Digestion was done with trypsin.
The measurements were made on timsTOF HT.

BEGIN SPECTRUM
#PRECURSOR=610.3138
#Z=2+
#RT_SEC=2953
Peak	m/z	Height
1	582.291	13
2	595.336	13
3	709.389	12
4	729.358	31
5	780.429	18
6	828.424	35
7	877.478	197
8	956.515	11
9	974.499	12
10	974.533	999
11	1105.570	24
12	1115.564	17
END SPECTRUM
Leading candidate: NMPPANTTFVK [almost certain, 99%]
Mods: none
Molecular formula: C54H86N14O16S
Precursor mass error: +5.2 ppm
Matched intensity: 92%
Bonds covered: 5 of 10
Precursor neutral mass: 1218.613 Da
Residues the ladder does not order: N6-K11
Identified fragments: 709.389 = y6 | 780.429 = y7 | 877.478 = y8 | 974.533 = y9 | 1105.570 = y10 | 956.515 = y9-H2O | 582.291 = internal-PPANTT